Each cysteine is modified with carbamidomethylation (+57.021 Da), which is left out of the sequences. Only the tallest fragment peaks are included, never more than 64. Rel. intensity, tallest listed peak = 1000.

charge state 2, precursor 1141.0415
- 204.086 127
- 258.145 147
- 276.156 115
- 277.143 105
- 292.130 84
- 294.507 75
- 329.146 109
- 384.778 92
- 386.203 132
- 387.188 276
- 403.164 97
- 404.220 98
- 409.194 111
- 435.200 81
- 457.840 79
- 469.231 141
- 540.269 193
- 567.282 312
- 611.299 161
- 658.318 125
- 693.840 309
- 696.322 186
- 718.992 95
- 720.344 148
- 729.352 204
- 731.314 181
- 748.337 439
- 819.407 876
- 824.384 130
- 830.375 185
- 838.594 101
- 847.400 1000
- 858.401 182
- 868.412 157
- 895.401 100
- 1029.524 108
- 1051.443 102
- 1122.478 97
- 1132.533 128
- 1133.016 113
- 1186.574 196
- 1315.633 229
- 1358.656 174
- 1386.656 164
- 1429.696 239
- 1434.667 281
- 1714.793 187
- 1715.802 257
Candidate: HRDHAMVPLEEAAQEYQEK
Estimated probability: 0.99
Alternatives: none found
PTMs: none; Elemental formula: C97H149N29O33S; Precursor mass error: +4.0 ppm; Share of listed intensity explained: 81%; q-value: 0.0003; Source protein: E3 ubiquitin-protein ligase TRIM21 (TRIM21, P19474); Taxon: Homo sapiens
Ions assigned:
- 204.086 127 (unknown)
- 258.145 147 (y2-H2O)
- 276.156 115 (y2)
- 277.143 105 (b2-NH3)
- 292.130 84 (int. YQ)
- 294.507 75 (unknown)
- 329.146 109 (int. AQE)
- 384.778 92 (unknown)
- 386.203 132 (y3-H2O)
- 387.188 276 (y3-NH3)
- 403.164 97 (unknown)
- 404.220 98 (y3)
- 409.194 111 (b3)
- 435.200 81 (unknown)
- 457.840 79 (unknown)
- 469.231 141 (int. PLEE)
- 540.269 193 (int. PLEEA)
- 567.282 312 (y4)
- 611.299 161 (unknown)
- 658.318 125 (b11++)
- 693.840 309 (b12++)
- 696.322 186 (y5)
- 718.992 95 (unknown)
- 720.344 148 (b13-H2O++)
- 729.352 204 (b13++)
- 731.314 181 (b6-NH3)
- 748.337 439 (b6)
- 819.407 876 (a7)
- 824.384 130 (y6)
- 830.375 185 (b7-NH3)
- 838.594 101 (unknown)
- 847.400 1000 (b7)
- 858.401 182 (unknown)
- 868.412 157 (y15++)
- 895.401 100 (y7)
- 1029.524 108 (unknown)
- 1051.443 102 (unknown)
- 1122.478 97 (unknown)
- 1132.533 128 (prec-NH3++)
- 1133.016 113 (unknown)
- 1186.574 196 (b10)
- 1315.633 229 (b11)
- 1358.656 174 (a12)
- 1386.656 164 (b12)
- 1429.696 239 (unknown)
- 1434.667 281 (y12)
- 1714.793 187 (b15)
- 1715.802 257 (b15 isotope)

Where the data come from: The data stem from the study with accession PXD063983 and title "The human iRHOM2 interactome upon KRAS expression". Source species: Homo sapiens. Experimental condition: material: cells (anti-HA immunoprecipitate); genotype: empty vector; treatment: KRAS G12V expression; medium: DMEM high glucose with 10% FBS; extract: anti-HA pull-down, on-bead tryptic digest. Cleaved with trypsin. How were the spectra acquired? On Q Exactive, using HCD.